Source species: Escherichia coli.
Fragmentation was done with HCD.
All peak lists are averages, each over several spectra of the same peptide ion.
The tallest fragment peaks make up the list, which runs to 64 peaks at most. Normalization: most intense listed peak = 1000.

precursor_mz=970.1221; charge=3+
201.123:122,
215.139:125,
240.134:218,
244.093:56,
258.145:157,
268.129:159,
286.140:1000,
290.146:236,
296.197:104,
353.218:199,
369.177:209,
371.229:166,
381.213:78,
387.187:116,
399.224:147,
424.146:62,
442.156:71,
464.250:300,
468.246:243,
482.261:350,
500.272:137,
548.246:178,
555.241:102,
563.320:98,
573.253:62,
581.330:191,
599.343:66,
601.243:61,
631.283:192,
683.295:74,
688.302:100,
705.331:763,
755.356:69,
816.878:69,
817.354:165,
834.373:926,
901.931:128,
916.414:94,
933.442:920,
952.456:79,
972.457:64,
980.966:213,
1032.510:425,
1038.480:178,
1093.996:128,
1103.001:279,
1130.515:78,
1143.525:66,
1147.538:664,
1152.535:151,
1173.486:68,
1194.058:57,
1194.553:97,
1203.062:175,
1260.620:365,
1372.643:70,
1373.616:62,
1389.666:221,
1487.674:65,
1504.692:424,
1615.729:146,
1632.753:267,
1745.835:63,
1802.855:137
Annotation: y9 (1038.480) | b3 +EGV (286.140) | b4 +I (399.224) | b5 +T (500.272) | b6 +V (599.343) | b3-H2O (268.129) | b4-H2O (381.213) | b5-H2O (482.261) | b6-H2O (581.330) | a3 (258.145) | a4 (371.229)
Sequence: EGVITVEDGTGLQDELDVVEGMQFDRG
ID confidence: uncertain, 60%